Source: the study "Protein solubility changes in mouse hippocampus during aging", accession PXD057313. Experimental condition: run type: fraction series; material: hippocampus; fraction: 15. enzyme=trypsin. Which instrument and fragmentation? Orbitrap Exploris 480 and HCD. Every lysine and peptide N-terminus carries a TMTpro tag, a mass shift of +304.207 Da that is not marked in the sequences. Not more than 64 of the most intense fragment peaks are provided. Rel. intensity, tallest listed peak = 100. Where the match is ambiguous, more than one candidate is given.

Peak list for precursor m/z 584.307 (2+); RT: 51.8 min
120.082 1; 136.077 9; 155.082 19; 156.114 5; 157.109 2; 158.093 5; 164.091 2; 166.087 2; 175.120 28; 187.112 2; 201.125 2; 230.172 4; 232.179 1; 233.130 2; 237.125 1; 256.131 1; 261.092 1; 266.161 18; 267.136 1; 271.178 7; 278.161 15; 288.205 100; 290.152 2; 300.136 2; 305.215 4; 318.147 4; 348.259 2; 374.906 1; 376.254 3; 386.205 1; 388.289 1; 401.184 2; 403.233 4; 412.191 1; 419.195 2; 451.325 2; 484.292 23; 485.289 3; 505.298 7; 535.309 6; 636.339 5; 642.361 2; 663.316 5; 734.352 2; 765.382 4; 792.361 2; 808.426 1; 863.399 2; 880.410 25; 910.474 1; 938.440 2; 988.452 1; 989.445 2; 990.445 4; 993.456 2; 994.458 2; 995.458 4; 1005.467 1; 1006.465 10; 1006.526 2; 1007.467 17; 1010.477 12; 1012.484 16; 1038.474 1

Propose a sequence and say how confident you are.
1. AEMEDIR 99%

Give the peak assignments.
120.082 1 ?; 136.077 9 ?; 155.082 19 ?; 156.114 5 ?; 157.109 2 y1-H2O+; 158.093 5 y1-NH3+; 164.091 2 ?; 166.087 2 ?; 175.120 28 y1+; 187.112 2 ?; 201.125 2 ?; 230.172 4 ?; 232.179 1 ?; 233.130 2 ?; 237.125 1 ?; 256.131 1 ?; 261.092 1 int. EM; 266.161 18 ?; 267.136 1 ?; 271.178 7 y2-NH3+; 278.161 15 ?; 288.205 100 y2+; 290.152 2 ?; 300.136 2 ?; 305.215 4 tag ion; 318.147 4 ?; 348.259 2 a1+; 374.906 1 ?; 376.254 3 b1+; 386.205 1 y3-NH3+; 388.289 1 ?; 401.184 2 ?; 403.233 4 y3+; 412.191 1 ?; 419.195 2 ?; 451.325 2 ?; 484.292 23 ?; 485.289 3 ?; 505.298 7 b2+; 535.309 6 ?; 636.339 5 b3+; 642.361 2 ?; 663.316 5 y5+; 734.352 2 ?; 765.382 4 b4+; 792.361 2 y6+; 808.426 1 ?; 863.399 2 ?; 880.410 25 b5+; 910.474 1 ?; 938.440 2 ?; 988.452 1 ?; 989.445 2 ?; 990.445 4 ?; 993.456 2 ?; 994.458 2 ?; 995.458 4 ?; 1005.467 1 ?; 1006.465 10 ?; 1006.526 2 ?; 1007.467 17 ?; 1010.477 12 ?; 1012.484 16 ?; 1038.474 1 ?

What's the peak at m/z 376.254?
That's b1+ at m/z 376.254, in other words the first residue (A), charge 1+.

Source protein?
Microtubule cross-linking factor 1 (Mtcl1, Q3UHU5), residues 589 to 595.

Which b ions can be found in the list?
b1, b2, b3, b4 and b5.

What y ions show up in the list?
y1, y2, y3, y5 and y6.